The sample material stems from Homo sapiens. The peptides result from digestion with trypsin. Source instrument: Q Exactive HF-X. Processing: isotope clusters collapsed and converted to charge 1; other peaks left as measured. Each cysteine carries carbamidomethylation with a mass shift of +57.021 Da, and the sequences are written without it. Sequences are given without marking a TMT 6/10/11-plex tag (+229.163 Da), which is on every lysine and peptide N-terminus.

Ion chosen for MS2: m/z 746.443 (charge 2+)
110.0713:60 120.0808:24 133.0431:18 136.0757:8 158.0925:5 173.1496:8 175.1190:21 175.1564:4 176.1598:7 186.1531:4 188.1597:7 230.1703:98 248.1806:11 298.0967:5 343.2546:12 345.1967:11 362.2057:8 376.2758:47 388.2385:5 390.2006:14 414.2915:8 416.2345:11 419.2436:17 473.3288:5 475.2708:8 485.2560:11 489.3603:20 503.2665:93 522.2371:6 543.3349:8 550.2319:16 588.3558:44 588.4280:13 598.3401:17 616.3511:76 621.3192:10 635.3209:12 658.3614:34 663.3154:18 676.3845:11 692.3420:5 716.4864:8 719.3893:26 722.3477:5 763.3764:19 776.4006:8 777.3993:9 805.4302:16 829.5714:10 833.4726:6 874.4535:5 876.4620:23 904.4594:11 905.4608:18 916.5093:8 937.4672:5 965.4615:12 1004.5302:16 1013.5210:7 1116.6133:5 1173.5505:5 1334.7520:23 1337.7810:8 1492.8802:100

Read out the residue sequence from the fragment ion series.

A precursor at m/z 746.443 with charge 2+ means a neutral mass of 1490.871 Da.

y fragments, read from the C-terminus, starting with one water and one proton (19.018):
y1 376.2758: +357.2580 = K(+229.16)
y2 489.3603: +113.0845 = L/I
y3 588.4280: +99.0677 = V
y4 716.4864: +128.0584 = Q
y5 829.5714: +113.0850 = L/I
End of the y ladder to MH+: 662.31 = a gap, not read here

b series, read from the N-terminus, starting from a proton (1.007):
b1 390.2006: +389.1933 = C(+57.02) with the terminal +229.16
b2 550.2319: +160.0313 = C(+57.02)
b3 663.3154: +113.0835 = L/I
b4 776.4006: +113.0852 = L/I
b5 904.4594: +128.0588 = Q
b7 1116.6133: +212.1539 = possibly L/I + V (order not shown)
Last b ion to whole peptide (MH+, less water): 357.25 = K(+229.16)

Sequence matched: CCILQVLK (theoretical mass 1490.872 Da). Telling L from I takes more than these masses.

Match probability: 99%
Fragment assignments: 133.0431 is immonium C(cam), 230.1703 is cleaved tag, 362.2057 is a1, 376.2758 is y1, 390.2006 is b1, 489.3603 is y2, 522.2371 is a2, 543.3349 is y7-NH3++, 550.2319 is b2, 588.4280 is y3, 635.3209 is a3, 663.3154 is b3, 716.4864 is y4, 776.4006 is b4, 829.5714 is y5, 876.4620 is a5, 904.4594 is b5, 1116.6133 is b7